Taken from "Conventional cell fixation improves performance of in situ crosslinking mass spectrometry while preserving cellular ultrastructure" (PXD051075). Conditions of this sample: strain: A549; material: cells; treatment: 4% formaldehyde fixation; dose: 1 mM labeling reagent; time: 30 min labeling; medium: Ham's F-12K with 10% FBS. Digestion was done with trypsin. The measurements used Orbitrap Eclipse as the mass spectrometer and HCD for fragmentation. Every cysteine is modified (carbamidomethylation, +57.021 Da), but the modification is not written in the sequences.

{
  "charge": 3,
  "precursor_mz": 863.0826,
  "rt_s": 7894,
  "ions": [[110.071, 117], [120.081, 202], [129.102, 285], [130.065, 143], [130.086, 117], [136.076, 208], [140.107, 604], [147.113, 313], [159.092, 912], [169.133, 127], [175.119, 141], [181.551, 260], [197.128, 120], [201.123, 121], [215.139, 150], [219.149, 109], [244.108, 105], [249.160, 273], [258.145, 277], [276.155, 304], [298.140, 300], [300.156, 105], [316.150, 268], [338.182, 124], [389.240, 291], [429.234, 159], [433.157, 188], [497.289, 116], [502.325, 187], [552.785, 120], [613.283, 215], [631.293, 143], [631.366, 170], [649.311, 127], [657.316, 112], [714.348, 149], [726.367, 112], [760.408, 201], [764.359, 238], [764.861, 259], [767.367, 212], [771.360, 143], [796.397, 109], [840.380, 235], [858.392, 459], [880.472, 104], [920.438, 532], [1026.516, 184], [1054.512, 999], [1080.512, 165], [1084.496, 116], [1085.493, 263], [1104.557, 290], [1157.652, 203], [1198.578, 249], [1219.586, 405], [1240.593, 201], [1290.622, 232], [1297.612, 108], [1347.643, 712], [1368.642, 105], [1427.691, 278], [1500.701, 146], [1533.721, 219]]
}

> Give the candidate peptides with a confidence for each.
FVIHCNSPVWGADK[+56.0262]CEELLEK
Confidence in the match: 90%

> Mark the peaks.
mz,ion
110.071,H immonium
120.081,F immonium
129.102,y1-H2O
130.086,y1-NH3
147.113,y1
159.092,W immonium
169.133,int PV-CO
197.128,int PV
219.149,a2
244.108,int WG
258.145,y2-H2O
276.155,y2
300.156,int DK[+56.0262]
389.240,y3
497.289,b4
502.325,y4
552.785,y8++
631.366,y5
649.311,b11++
657.316,b5
760.408,y6
767.367,y12++
771.360,b6
840.380,b7-H2O
858.392,b7
920.438,y7
1026.516,a9
1054.512,b9
1104.557,y8
1219.586,y9
1240.593,b10
1290.622,y10
1297.612,b11
1347.643,y11
1368.642,b12
1533.721,y12

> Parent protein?
Core histone macro-H2A.1 (MACROH2A1, O75367, Homo sapiens), residues 269 to 289.